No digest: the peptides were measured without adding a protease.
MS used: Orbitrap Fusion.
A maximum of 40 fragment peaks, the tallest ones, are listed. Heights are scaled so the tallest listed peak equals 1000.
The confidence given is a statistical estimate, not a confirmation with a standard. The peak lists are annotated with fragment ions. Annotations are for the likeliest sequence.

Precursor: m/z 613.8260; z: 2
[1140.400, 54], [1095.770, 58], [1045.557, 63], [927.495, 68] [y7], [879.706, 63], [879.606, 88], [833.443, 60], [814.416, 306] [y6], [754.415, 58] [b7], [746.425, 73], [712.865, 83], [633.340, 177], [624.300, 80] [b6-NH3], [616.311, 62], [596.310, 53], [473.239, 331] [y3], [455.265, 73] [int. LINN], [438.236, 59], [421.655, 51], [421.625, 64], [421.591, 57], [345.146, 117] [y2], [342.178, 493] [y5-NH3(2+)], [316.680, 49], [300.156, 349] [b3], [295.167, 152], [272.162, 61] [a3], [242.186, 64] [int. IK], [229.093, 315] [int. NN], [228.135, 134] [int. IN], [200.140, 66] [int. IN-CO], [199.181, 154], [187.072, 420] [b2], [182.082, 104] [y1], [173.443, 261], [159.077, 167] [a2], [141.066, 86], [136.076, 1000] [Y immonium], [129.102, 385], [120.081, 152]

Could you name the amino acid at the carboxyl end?
Tyrosine (Y).

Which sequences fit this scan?
* GELINNIKYY (prob. 99%)

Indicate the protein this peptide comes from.
Regulatory-associated protein of mTOR (RPTOR, Q8N122), residues 1284 to 1293.

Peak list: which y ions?
y1, y2, y3, y6 and y7.

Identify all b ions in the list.
b2, b3 and b7.